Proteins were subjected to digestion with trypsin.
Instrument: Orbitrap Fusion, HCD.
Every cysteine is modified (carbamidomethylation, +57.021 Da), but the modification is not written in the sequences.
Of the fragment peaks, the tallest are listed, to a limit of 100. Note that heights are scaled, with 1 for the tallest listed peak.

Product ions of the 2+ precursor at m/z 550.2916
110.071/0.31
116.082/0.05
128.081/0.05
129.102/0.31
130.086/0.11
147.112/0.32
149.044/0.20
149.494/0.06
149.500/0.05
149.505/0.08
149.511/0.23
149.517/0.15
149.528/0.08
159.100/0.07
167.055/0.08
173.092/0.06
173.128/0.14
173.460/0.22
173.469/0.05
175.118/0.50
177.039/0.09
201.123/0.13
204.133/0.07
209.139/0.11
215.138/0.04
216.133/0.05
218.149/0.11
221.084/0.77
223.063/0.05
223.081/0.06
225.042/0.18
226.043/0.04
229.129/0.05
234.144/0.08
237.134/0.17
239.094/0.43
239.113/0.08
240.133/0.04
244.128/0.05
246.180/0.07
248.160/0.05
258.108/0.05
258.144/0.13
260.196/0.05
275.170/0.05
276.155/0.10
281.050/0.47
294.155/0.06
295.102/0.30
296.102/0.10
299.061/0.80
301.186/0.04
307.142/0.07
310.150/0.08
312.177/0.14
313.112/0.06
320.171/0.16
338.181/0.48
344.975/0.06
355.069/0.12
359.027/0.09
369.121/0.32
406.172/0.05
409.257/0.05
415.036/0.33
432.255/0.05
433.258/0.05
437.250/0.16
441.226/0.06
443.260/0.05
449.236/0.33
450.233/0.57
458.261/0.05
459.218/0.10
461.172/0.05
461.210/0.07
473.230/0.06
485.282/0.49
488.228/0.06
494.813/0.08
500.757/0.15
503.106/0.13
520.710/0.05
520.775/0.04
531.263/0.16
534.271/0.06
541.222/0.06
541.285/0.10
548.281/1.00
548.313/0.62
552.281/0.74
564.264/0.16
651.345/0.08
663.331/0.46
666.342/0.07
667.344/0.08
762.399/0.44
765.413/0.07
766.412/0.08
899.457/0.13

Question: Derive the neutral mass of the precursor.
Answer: Applying (m/z − 1.00728) × 2 yields 1098.569 Da.

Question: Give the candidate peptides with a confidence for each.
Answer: VTHVVDHHR, 0.99

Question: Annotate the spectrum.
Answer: y1 +R 175.118 | y2 +H 312.177 | y3 +H 449.236 | y4 +D 564.264 | y5 +V 663.331 | y6 +V 762.399 | y7 +H 899.457 | y7^2+ 450.233 | y8^2+ +T 500.757 | b2 +VT 201.123 | b3 +H 338.181 | b4 +V 437.250 | b6 +VD 651.345 | y7-H2O^2+ 441.226 | b3-H2O 320.171 | a2 173.128 | a4 409.257 | precursor-H2O^2+ 541.285 | imm H 110.071

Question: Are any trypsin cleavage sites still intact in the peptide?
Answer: No.